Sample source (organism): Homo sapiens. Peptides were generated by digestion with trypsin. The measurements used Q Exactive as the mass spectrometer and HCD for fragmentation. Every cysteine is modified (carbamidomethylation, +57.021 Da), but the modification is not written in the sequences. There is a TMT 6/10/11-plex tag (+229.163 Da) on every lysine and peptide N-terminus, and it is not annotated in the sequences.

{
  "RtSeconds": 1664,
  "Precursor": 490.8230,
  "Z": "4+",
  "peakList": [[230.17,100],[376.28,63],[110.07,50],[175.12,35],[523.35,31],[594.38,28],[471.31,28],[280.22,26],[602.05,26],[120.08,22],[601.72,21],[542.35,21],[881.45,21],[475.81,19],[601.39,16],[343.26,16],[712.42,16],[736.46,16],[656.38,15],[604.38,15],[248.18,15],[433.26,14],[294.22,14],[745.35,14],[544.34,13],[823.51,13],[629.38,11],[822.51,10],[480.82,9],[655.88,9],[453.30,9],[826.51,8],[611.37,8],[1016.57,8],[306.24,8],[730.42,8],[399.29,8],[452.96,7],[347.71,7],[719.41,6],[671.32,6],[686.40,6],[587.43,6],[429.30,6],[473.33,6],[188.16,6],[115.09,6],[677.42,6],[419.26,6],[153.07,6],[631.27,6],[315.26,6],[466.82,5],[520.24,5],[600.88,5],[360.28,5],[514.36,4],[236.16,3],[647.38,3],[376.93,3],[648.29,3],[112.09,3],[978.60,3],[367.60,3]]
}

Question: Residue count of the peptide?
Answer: It has 9 residues.

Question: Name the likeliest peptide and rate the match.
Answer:
1. KKPSLDDLK [99%]

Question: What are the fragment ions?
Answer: 376.28: y1+ +K; 604.38: y3+ +DL; 719.41: y4+ +D; 1016.57: y7+ +PSL; 587.43: b1+ +K; 294.22: b1++; 376.93: b4+++ +KPS; 452.96: b6+++ +LD; 736.46: b7++ +D; 230.17: cleaved tag; 453.30: b6+++ isotope

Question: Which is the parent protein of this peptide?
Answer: Probable E3 ubiquitin-protein ligase HERC4 (HERC4, Q5GLZ8), residues 827 to 835.

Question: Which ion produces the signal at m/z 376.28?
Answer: That's y1+ at m/z 376.28, in other words the last residue (K), charge 1+.

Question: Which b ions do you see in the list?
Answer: b1, b4, b6 and b7.